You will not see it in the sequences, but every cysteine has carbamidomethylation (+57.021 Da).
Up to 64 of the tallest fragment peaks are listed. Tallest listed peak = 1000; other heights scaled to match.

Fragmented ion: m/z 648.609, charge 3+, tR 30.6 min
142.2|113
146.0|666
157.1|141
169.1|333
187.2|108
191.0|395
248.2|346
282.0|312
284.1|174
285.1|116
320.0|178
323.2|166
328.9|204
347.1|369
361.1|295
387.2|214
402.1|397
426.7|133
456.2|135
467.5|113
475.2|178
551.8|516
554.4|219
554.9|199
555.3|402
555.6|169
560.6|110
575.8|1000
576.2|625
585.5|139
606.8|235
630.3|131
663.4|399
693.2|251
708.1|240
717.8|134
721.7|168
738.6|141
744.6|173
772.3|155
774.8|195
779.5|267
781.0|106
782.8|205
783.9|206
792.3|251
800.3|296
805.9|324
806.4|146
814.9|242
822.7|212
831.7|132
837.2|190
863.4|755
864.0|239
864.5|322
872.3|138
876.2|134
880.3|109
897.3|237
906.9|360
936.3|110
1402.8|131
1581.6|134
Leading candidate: MSPADGSM[+15.9949]CKAETSQAEK
Estimated confidence: very strong
Modified residues: oxidation on M8
Share of listed intensity explained: 34%
Bond coverage: 11 of 17
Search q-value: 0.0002
Source protein: Spondin-1 (Spon1, Q8VCC9)
Location: 587-604
Order not fixed by the main ion series: S2-P3, S7-K10, A16-K18
Labelled peaks: 347.1 is y3; 475.2 is y4; 282.0 is y5(2+); 663.4 is y6; 792.3 is y7; 863.4 is y8; 693.2 is y12(2+); 721.7 is y13(2+); 779.5 is y14(2+); 814.9 is y15(2+); 906.9 is y17(2+); 387.2 is b4; 805.9 is y15-H2O(2+); 191.0 is a2; 575.8 is y16(3+) or y10(2+)

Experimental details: This one is from Mus musculus. Proteins were cut into peptides with trypsin. Fragment tolerance: 0.5 m/z.